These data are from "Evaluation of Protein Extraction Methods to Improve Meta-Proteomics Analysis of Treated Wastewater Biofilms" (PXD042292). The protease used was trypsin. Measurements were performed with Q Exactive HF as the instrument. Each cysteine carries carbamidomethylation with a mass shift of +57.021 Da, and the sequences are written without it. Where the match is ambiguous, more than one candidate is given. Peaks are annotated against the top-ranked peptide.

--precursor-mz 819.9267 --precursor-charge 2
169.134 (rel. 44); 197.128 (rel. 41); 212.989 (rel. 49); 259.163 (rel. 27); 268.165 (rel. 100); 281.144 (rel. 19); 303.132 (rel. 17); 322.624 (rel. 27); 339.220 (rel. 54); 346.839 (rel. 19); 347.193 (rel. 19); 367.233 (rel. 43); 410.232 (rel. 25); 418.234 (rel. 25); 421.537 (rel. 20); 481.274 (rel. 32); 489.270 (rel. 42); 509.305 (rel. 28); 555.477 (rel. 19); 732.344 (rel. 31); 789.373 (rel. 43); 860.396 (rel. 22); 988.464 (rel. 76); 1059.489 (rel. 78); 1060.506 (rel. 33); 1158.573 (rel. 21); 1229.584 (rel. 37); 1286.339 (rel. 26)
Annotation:
| m/z | ion |
|---|---|
| 347.193 | y3 |
| 418.234 | y4 |
| 489.270 | y5 |
| 732.344 | y8 |
| 789.373 | y9 |
| 860.396 | y10 |
| 988.464 | y12 |
| 1059.489 | y13 |
| 1158.573 | y14 |
| 1229.584 | y15 |
| 410.232 | b5 |
| 481.274 | b6 |
| 169.134 | internal PV-CO |
| 197.128 | internal PV |
| 268.165 | internal APV |
| 367.233 | internal PVAV |
Putative peptide: AAAPVAVAGAAGGADAAAEK
Certainty: 99%
Modifications: none; Calculated monoisotopic mass: 1637.8373 Da; Mass error: +0.9 ppm; Share of listed intensity explained: 67%; Bonds covered: 10 of 19; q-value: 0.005; Precursor neutral mass: 1637.839 Da; Cleavage: one end was not made by the enzyme; Order not fixed by the main ion series: A1-V5, G9-A10, G13-D15, A18-K20